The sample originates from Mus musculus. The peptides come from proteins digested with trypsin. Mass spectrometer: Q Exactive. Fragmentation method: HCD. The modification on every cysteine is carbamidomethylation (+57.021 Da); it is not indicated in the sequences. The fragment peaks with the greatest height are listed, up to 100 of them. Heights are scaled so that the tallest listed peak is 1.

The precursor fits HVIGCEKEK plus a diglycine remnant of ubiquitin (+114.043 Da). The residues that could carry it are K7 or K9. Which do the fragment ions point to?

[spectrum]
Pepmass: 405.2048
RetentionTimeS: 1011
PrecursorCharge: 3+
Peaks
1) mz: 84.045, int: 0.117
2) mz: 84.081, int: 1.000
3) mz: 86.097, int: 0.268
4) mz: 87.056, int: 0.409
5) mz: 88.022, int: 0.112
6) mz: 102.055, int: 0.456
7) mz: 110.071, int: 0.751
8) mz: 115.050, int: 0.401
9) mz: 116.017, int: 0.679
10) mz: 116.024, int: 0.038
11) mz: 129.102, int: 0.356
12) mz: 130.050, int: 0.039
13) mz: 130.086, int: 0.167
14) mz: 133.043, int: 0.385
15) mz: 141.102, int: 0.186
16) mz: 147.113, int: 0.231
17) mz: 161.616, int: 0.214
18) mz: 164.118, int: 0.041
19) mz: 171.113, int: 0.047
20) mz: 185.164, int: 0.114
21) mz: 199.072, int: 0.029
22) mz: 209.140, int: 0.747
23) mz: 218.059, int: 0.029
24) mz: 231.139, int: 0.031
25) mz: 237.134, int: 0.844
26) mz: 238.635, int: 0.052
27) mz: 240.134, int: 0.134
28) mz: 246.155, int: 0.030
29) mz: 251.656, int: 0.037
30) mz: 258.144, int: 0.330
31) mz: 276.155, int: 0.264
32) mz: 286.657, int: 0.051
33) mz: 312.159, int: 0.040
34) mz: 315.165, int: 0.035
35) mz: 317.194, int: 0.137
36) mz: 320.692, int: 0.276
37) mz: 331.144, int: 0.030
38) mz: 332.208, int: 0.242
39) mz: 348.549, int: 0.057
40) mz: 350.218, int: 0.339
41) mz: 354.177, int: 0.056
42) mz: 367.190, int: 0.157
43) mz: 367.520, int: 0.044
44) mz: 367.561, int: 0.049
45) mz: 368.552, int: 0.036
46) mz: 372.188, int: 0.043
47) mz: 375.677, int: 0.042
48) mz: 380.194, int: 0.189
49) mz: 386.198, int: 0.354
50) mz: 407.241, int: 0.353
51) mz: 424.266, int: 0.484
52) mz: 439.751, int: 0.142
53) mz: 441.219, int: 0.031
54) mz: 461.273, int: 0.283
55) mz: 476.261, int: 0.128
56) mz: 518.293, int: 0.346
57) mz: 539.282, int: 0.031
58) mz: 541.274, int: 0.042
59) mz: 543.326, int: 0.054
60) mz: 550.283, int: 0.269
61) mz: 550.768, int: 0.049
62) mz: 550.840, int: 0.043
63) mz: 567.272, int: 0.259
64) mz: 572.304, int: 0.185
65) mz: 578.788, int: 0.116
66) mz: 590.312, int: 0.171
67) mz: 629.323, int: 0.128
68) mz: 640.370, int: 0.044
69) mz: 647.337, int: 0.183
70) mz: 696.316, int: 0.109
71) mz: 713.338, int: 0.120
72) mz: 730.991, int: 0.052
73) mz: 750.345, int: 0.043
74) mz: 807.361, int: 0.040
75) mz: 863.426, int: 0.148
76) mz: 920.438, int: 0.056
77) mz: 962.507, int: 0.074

ion(s): y1 at 147.113 and y2 at 276.155 | fits: K7 | does not fit: K9. Result: site K7, HVIGCEK[+114.0429]EK.

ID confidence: near certain, 99%
Annotated peaks: Imm-K-NH3 = 84.081 | b2 = 237.134 | Imm-H = 110.071 | a2 = 209.140 | Imm-E = 102.055 | Imm-C(cam) = 133.043 | y1-H2O = 129.102 | b4 = 407.241 | y3 = 518.293 | b3 = 350.218 | y2-H2O = 258.144 | Imm-L/I = 86.097 | y2 = 276.155 | b5 = 567.272 | b3-H2O = 332.208 | y1 = 147.113 | y4 = 647.337 | y1-NH3 = 130.086 | y4-H2O = 629.323 | Imm-E-H2O = 84.045 | b6 = 696.316 | b7-H2O = 920.438 | y5 = 807.361 | y4-H2O++ = 315.165 | int IGC = 331.144